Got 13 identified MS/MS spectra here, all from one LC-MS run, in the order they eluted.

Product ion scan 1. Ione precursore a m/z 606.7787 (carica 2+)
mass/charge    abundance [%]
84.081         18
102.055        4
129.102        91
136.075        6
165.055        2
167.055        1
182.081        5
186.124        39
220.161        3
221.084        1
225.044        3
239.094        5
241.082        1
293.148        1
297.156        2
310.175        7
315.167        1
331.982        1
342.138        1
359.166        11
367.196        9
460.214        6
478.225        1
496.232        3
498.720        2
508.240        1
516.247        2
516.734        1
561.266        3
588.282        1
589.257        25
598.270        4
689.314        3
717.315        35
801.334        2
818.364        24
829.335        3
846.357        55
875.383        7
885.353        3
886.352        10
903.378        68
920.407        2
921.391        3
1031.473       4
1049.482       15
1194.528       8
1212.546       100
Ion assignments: 182.081: y1 +Y, 310.175: y2 +K, 367.196: y3 +G, 359.166: b3 +RSD, 460.214: b4 +T, 589.257: b5 +E, 717.315: b6 +Q, 846.357: b7 +E, 903.378: b8 +G, 1031.473: b9 +K, 293.148: y2-NH3, 478.225: y4-H2O, 342.138: b3-NH3, 829.335: b7-NH3, 886.352: b8-NH3, 818.364: a7, 875.383: a8, 598.270: p-NH3 2+, 1212.546: p, 186.124: GK internal, 297.156: EGK-H2O internal, 315.167: EGK internal, 84.081: imm(K-NH3), 102.055: imm(E), 136.075: imm(Y)
Proposed peptides:
* RSDTEQEGKY [secure, 99%]
Elemental formula: C49H77N15O21
Backbone bonds with an ion: 7 of 9
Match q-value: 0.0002

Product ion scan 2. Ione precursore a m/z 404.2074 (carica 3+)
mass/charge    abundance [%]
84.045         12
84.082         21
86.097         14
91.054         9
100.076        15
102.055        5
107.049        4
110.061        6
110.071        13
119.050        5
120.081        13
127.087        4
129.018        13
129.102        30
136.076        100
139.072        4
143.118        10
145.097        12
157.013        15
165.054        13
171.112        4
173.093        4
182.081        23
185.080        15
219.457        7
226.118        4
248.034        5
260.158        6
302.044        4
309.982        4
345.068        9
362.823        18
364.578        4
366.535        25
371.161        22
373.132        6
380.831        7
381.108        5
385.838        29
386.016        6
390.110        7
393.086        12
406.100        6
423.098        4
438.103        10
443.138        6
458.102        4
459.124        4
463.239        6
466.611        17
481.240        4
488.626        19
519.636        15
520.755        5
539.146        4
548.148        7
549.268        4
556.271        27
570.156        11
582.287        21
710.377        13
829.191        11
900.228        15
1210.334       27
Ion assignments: 182.081: y1 +Y, 481.240: y5, 582.287: y6 +T, 710.377: y7 +K, 463.239: y9 2+ +TN, 520.755: y10 2+ +D, 556.271: y11 2+ +A, 171.112: b2 +VA, 143.118: a2, 84.082: imm(K-NH3), 136.076: imm(Y)
Proposed peptides:
* VADTNKTKGGGY [secure, 99%]
Elemental formula: C51H83N15O19
Backbone bonds with an ion: 7 of 11
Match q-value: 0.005

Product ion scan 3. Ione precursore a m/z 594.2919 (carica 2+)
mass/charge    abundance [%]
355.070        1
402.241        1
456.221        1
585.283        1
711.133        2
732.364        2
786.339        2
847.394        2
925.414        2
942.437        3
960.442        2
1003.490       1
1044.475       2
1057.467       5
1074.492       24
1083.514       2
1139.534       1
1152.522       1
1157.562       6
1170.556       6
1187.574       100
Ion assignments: 402.241: y3 +RNL, 732.364: y6 +NSE, 847.394: y7 +D, 1003.490: y8 +R, 456.221: b4, 786.339: b7 +NSE, 942.437: b8 +R, 1083.514: y9-NH3, 925.414: b8-NH3, 585.283: p-H2O 2+, 1187.574: p
Proposed peptides:
* SPRDNSERNL [probable, 90%]
Elemental formula: C46H78N18O19
Backbone bonds with an ion: 5 of 9
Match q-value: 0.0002

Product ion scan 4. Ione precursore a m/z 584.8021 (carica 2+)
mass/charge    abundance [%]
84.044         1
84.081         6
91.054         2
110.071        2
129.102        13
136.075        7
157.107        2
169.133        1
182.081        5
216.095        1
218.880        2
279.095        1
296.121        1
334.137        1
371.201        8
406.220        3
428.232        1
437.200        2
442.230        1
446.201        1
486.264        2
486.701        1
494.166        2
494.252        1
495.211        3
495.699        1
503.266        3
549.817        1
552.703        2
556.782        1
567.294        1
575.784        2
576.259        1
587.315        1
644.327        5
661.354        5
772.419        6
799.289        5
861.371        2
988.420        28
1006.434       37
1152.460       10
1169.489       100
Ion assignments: 182.081: y1 +Y, 296.121: y2 +N, 486.264: b4, 587.315: b5 +T, 644.327: b6 +G, 772.419: b7 +K, 494.252: b9 2+ +TN, 279.095: y2-NH3, 428.232: b8-H2O 2+, 575.784: p-H2O 2+, 84.044: imm(E-H2O), 84.081: imm(K-NH3), 136.075: imm(Y)
Proposed peptides:
* RSIETGKTNY [probable, 90%]
Elemental formula: C49H81N15O18
Backbone bonds with an ion: 6 of 9
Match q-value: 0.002

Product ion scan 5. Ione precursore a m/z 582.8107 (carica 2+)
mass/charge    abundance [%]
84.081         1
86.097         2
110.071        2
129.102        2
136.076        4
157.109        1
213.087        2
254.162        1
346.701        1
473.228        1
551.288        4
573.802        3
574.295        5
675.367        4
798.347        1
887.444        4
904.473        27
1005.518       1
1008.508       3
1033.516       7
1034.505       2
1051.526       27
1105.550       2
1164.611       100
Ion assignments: 473.228: y4, 1008.508: y9, 254.162: b2 +RP, 346.701: b6 2+, 904.473: b8 +PD, 1033.516: b9 +E, 675.367: b6-NH3, 887.444: b8-NH3, 1005.518: a9, 573.802: p-H2O 2+, 574.295: p-NH3 2+, 1164.611: p, 86.097: imm(L/I)
Proposed peptides:
* RPRPANPDEI [secure, 99%]
Elemental formula: C49H81N17O16
Backbone bonds with an ion: 5 of 9
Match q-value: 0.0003

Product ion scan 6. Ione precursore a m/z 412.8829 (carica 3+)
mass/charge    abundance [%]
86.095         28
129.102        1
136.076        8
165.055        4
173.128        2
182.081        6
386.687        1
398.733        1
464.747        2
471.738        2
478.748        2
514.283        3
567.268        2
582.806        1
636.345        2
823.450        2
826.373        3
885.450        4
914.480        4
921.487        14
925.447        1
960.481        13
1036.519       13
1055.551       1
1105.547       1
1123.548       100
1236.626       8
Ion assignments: 182.081: y1 +Y, 636.345: y5, 921.487: y7 +RE, 1036.519: y8 +D, 1123.548: y9 +S, 885.450: b7, 478.748: b8 2+ +A, 1055.551: b9 +V, 173.128: a2, 1236.626: p, 86.095: imm(L/I), 136.076: imm(Y)
Proposed peptides:
* LSDREQRAVY [secure, 99%]
Elemental formula: C52H85N17O18
Backbone bonds with an ion: 7 of 9
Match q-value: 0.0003

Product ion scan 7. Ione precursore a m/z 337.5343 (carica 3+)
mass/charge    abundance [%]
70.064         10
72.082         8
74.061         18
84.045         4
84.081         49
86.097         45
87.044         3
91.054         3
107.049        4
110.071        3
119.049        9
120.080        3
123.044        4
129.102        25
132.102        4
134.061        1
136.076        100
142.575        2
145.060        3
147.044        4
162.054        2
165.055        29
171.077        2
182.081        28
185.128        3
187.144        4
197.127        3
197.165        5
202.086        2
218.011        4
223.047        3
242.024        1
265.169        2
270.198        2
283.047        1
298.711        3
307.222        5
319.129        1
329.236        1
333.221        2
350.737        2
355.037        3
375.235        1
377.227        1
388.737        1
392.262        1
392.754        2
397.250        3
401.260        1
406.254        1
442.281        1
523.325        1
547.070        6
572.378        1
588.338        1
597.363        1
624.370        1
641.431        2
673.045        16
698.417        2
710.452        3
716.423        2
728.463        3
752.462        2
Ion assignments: 182.081: y1 +Y, 641.431: b6, 728.463: b7 +S, 710.452: b7-H2O, 406.254: b8-H2O 2+, 74.061: imm(T), 84.081: imm(K-NH3), 86.097: imm(L/I), 136.076: imm(Y)
Proposed peptides:
* KIKTIGSTY [probable, 90%]
Elemental formula: C46H79N11O14
Backbone bonds with an ion: 3 of 8
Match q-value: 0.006

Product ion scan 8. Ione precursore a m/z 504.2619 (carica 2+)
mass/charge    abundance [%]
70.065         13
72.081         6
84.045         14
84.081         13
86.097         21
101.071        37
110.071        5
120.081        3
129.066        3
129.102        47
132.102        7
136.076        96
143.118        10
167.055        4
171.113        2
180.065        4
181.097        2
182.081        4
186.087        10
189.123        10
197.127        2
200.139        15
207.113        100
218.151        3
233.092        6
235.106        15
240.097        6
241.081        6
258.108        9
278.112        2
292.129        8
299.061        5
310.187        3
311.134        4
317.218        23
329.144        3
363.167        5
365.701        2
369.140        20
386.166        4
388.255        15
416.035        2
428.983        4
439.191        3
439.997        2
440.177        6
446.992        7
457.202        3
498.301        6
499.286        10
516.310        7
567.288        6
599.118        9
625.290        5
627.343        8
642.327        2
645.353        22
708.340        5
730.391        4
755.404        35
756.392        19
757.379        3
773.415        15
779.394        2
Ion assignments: 132.102: y1 +L, 189.123: y2 +G, 317.218: y3 +K, 388.255: y4 +A, 516.310: y5 +Q, 645.353: y6 +E, 773.415: y7 +Q, 235.106: b2 +AY, 363.167: b3 +Q, 171.113: y2-H2O, 499.286: y5-NH3, 627.343: y6-H2O, 755.404: y7-H2O, 756.392: y7-NH3, 207.113: a2, 200.139: AK internal, 240.097: QE-H2O internal, 258.108: QE internal, 292.129: YQ internal, 311.134: EQA-H2O internal, 329.144: EQA internal, 386.166: QEQ internal, 457.202: QEQA internal, 84.045: imm(E-H2O), 84.081: imm(K-NH3), 86.097: imm(L/I), 101.071: imm(Q), 136.076: imm(Y)
Proposed peptides:
* AYQEQAKGL [secure, 99%]
Elemental formula: C44H70N12O15
Backbone bonds with an ion: 7 of 8
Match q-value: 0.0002

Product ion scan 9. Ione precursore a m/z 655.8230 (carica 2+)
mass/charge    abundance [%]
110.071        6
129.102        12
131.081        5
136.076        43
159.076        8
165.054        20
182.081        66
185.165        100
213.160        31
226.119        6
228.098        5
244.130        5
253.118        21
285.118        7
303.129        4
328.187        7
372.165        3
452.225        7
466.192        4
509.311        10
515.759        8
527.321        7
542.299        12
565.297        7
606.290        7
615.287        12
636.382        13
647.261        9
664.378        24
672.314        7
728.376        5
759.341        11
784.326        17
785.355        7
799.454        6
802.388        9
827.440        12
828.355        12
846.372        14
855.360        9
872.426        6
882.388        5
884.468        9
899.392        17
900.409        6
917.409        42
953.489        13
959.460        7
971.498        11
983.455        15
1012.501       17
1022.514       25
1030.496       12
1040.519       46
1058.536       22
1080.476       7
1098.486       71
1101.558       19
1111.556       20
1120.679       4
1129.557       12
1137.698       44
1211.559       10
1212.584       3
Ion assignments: 182.081: y1 +Y, 253.118: y2 +A, 647.261: y6, 784.326: y7 +H, 855.360: y8 +A, 983.455: y9 +K, 1098.486: y10 +D, 1211.559: y11 +L, 606.290: y11 2+, 213.160: b2 +VL, 328.187: b3 +D, 527.321: b5 +KA, 664.378: b6 +H, 827.440: b7 +Y, 884.468: b8 +G, 971.498: b9 +S, 1058.536: b10 +S, 1129.557: b11 +A, 466.192: y5-H2O, 1080.476: y10-H2O, 509.311: b5-H2O, 953.489: b9-H2O, 1040.519: b10-H2O, 1111.556: b11-H2O, 185.165: a2, 636.382: a6, 131.081: SA-CO internal, 159.076: SA internal, 244.130: DK internal, 303.129: GSSA internal, 372.165: AHY internal, 452.225: DKAH internal, 110.071: imm(H), 136.076: imm(Y)
Proposed peptides:
* VLDKAHYGSSAY [secure, 99%]
Elemental formula: C59H87N15O19
Backbone bonds with an ion: 11 of 11
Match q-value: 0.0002

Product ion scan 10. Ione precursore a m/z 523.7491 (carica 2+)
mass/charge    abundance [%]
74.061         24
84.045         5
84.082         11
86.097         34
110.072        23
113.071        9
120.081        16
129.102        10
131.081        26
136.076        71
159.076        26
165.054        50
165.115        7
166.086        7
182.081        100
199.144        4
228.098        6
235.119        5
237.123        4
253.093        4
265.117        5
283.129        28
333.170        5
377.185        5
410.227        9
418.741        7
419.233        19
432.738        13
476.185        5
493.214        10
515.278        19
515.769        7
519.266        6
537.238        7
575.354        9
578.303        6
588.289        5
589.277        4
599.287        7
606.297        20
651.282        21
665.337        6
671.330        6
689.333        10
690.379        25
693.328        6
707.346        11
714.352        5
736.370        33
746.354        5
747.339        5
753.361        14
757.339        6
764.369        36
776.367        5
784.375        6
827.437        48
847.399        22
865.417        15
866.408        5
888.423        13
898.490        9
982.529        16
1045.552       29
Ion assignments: 182.081: y1 +Y, 283.129: y2 +T, 888.423: y8, 159.076: b2 +AS, 537.238: b6, 651.282: b7 +N, 764.369: b8 +L, 865.417: b9 +T, 265.117: y2-H2O, 228.098: b3-H2O, 746.354: b8-H2O, 747.339: b8-NH3, 847.399: b9-H2O, 131.081: a2, 736.370: a8, 235.119: PH internal, 74.061: imm(T), 86.097: imm(L/I), 110.072: imm(H), 136.076: imm(Y)
Proposed peptides:
* ASSGPHNLTY [secure, 99%]
Elemental formula: C45H67N13O16
Backbone bonds with an ion: 5 of 9
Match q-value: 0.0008

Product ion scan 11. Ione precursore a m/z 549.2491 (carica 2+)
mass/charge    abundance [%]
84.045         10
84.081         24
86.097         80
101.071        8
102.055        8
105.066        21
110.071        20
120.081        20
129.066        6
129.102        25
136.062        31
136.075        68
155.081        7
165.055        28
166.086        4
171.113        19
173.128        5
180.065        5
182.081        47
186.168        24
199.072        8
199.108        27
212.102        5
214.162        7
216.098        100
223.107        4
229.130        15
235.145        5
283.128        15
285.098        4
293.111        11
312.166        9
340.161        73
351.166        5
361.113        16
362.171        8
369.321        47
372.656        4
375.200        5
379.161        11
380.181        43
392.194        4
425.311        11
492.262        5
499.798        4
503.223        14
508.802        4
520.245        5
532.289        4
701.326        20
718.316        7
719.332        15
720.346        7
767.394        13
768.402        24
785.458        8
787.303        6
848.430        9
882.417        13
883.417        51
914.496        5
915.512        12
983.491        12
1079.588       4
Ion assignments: 182.081: y1 +Y, 283.128: y2 +T, 380.181: y3 +P, 719.332: y7, 216.098: b2 +SQ, 379.161: b3 +Y, 718.316: b7, 362.171: y3-H2O, 701.326: y7-H2O, 199.072: b2-NH3, 351.166: a3, 212.102: PGG internal, 340.161: PGGQ internal, 84.045: imm(Q-NH3), 101.071: imm(Q), 136.075: imm(Y)
Proposed peptides:
* SQYPGGQPTY [secure, 99%]
Elemental formula: C49H68N12O17
Backbone bonds with an ion: 5 of 9
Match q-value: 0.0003

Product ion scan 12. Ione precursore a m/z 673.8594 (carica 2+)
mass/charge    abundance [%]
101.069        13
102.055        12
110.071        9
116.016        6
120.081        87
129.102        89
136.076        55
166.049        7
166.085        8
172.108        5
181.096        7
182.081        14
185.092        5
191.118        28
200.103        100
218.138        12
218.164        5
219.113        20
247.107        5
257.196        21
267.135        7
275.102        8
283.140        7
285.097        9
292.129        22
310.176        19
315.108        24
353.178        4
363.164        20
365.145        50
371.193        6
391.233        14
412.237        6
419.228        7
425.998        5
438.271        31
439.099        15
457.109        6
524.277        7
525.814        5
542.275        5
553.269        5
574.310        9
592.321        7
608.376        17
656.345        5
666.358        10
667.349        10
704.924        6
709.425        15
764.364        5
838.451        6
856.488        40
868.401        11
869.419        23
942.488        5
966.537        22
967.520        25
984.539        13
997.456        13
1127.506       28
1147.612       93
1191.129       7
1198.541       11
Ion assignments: 182.081: y1 +Y, 310.176: y2 +K, 438.271: y3 +K, 608.376: y5 +GI, 709.425: y6 +T, 856.488: y7 +F, 1147.612: y9 +YQ, 574.310: y9 2+, 200.103: b2 +AQ, 363.164: b3 +Y, 966.537: y8-H2O, 967.520: y8-NH3, 172.108: a2, 257.196: KK internal, 292.129: QY internal, 419.228: FTGI internal, 101.069: imm(Q), 120.081: imm(F), 136.076: imm(Y)
Proposed peptides:
* AQYQFTGIKKY [secure, 99%]
Elemental formula: C64H95N15O17
Backbone bonds with an ion: 8 of 10
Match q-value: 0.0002

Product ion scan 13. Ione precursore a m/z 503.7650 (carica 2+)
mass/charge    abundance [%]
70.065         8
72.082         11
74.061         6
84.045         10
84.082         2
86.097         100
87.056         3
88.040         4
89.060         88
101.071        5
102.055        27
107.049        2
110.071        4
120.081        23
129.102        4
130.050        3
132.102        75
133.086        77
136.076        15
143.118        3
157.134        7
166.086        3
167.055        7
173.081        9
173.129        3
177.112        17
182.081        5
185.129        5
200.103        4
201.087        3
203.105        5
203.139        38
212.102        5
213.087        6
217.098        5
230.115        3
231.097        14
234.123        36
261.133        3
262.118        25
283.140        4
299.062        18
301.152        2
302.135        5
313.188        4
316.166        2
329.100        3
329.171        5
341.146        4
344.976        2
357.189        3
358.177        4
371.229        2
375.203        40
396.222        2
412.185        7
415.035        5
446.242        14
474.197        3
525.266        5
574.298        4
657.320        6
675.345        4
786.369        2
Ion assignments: 132.102: y1 +L, 203.139: y2 +A, 262.118: b2 +NF, 375.203: b3 +L, 446.242: b4 +A, 574.298: b5 +Q, 675.345: b6 +T, 185.129: y2-H2O, 357.189: b3-H2O, 358.177: b3-NH3, 87.056: a1, 234.123: a2, 200.103: AQ internal, 201.087: EA internal, 212.102: QT-H2O internal, 213.087: TE-H2O internal, 230.115: QT internal, 231.097: TE internal, 283.140: AQT-H2O internal, 301.152: AQT internal, 302.135: TEA internal, 313.188: LAQ internal, 74.061: imm(T), 84.045: imm(E-H2O), 86.097: imm(L/I), 101.071: imm(Q), 102.055: imm(E), 120.081: imm(F)
Proposed peptides:
* NFLAQTEAL [secure, 99%]
Elemental formula: C45H71N11O15
Backbone bonds with an ion: 7 of 8
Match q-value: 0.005

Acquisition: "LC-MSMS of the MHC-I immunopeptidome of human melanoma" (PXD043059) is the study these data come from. Species of origin: Homo sapiens. Recorded for this sample: extract: MHC class I immunoprecipitated peptides. These peptides were analyzed without prior protease digestion. Data acquired on orbitrap.